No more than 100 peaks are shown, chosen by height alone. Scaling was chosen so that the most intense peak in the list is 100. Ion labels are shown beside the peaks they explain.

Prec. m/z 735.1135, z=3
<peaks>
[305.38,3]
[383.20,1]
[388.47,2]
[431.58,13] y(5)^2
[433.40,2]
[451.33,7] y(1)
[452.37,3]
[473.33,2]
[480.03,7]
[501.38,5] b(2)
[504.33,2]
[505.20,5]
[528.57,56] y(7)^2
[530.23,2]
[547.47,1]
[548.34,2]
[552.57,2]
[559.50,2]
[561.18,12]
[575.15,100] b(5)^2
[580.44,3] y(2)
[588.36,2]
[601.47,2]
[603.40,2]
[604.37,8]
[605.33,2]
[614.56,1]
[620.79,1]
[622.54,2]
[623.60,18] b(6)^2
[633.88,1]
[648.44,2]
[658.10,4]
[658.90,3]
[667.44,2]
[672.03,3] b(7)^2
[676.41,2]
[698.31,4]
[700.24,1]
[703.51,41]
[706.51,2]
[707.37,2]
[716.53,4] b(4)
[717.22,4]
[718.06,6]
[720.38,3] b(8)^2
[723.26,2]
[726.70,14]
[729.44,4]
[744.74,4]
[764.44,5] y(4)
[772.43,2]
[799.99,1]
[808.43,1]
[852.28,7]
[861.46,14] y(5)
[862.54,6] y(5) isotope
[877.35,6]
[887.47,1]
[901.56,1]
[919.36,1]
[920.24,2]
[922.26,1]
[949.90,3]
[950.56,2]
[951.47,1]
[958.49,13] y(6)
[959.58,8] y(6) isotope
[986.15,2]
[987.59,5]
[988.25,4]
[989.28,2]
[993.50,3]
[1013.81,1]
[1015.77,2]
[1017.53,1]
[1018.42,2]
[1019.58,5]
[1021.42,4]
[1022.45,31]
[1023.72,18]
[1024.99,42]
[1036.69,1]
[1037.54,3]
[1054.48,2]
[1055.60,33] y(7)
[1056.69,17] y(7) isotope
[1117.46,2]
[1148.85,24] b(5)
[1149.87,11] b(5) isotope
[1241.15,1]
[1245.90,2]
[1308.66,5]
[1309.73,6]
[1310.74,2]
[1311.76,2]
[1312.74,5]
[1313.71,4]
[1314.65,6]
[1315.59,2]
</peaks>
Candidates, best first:
1. (tmtpro)-PVSQK(tmtpro)PPPPSEK(tmtpro) [99%]
Molecular formula: C82[13C]21H170N18[15N]6O27
Calculated monoisotopic mass: 2202.3194 Da
Precursor mass error: -0.3 ppm
Explained intensity: 49%
Protein: BAG family molecular chaperone regulator 3 (BAG3, O95817)
Protein positions: 350-361
Organism: Homo sapiens
Precursor neutral mass: 2202.319 Da

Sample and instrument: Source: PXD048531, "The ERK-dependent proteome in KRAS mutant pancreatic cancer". organism=Homo sapiens. The sample: material: cultured cells; health: pancreatic ductal adenocarcinoma (KRAS mutant); extract: total peptides (global proteome); multiplexed conditions: SCH772984 1 uM vs vehicle (DMSO), 1 h and 24 h; fraction: 15. The proteins underwent trypsin digestion. Recorded with CID fragmentation (instrument: Orbitrap Fusion Lumos). Fragment m/z values are accurate only to about 0.5.